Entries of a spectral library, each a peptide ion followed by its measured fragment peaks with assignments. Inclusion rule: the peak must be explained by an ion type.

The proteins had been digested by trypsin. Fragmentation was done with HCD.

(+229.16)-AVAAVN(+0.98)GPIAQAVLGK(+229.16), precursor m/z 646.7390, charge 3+
(813.474, 1000) (b7)
(433.302, 969) (y2)
(230.172, 785) (intact tag)
(641.427, 643) (b5)
(546.387, 591) (y3)
(542.357, 551) (b4)
(376.277, 406) (y1)
(1094.655, 256) (b10)
(756.453, 234) (b6)
(200.105, 222) (AQ internal)
(471.316, 216) (b3)
(1023.620, 209) (b9)
(101.072, 165) (immonium Q)
(716.491, 162) (y5)
(844.547, 148) (y6)
(271.142, 124) (AQA internal)
(301.211, 107) (b1)
(400.278, 89) (b2)
How sure: 0.99

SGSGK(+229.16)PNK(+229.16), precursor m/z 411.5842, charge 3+
(587.371, 1000) (y3)
(230.170, 826) (intact tag)
(294.188, 593) (y3^2)
(145.061, 345) (b2)
(490.319, 291) (y2)
(314.684, 289) (b5-18^2)
(502.319, 271) (SGK(+229.16) internal)
(376.276, 215) (y1)
(117.066, 205) (a2)
(646.372, 202) (b5)
(323.689, 155) (b5^2)
(415.287, 151) (GK(+229.16) internal)
(501.331, 116) (y5^2)
(544.845, 80) (y6^2)
(559.340, 78) (GSGK(+229.16) internal)
(271.103, 72) (b4-18)
(618.376, 68) (a5)
(285.675, 59) (y3-17^2)
(472.819, 54) (y4^2)
(232.093, 48) (b3)
(405.582, 36) (precursor-18^3)
(214.082, 35) (b3-18)
(484.309, 35) (SGK(+229.16)-18 internal)
(570.345, 33) (y3-17)
(405.911, 30) (precursor-17^3)
(212.103, 27) (PN internal)
(289.114, 25) (b4)
(387.291, 25) (GK(+229.16)-28 internal)
(573.357, 20) (y7^2)
(628.364, 19) (b5-18)
(204.097, 15) (a3)
(363.565, 15) (y6^3)
How sure: 0.90